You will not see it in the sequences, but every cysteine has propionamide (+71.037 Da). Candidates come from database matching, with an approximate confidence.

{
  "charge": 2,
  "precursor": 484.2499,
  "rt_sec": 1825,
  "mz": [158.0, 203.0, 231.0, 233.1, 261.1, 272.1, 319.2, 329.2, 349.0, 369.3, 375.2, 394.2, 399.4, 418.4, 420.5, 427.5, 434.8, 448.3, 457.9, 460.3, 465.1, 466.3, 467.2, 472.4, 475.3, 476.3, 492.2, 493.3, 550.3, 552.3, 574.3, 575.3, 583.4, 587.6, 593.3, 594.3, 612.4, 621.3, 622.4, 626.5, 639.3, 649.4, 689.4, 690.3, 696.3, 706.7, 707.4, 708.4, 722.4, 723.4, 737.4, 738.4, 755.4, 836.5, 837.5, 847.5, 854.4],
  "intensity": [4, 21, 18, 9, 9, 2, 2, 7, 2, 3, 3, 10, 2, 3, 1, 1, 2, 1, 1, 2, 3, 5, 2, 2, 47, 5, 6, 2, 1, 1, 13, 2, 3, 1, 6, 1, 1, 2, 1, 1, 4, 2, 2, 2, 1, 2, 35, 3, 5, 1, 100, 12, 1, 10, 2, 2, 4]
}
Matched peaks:
mz,ion
319.2,y3
574.3,y6
737.4,y7
369.3,y7 2+
836.5,y8
231.0,b2
394.2,b3
493.3,b4
550.3,b5
649.4,b6
203.0,a2
621.3,a6
575.3,y6 M+1
738.4,y7 M+1
837.5,y8 M+1
Shortlist:
#1 MVYVGVGDK 98%
Modified residues: none; Molecular formula: C43H70N10O13S; Theoretical neutral mass: 966.4845 Da; Mass error: +0.8 ppm; Backbone bonds with an ion: 6 of 8; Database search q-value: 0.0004; Neutral mass: 966.485 Da

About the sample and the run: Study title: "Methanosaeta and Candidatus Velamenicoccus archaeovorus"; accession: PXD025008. Sample conditions: run type: fraction series; organism: Methanosaeta and Candidatus Velamenicoccus archaeovorus (enrichment culture); material: cells; medium: methanogenic medium with limonene as carbon source; fraction: gel slice 01. Proteins were subjected to digestion with trypsin. Fragmentation by CID; spectra measured on LTQ Orbitrap Velos. The fragment scans are low resolution (about ±0.5 m/z).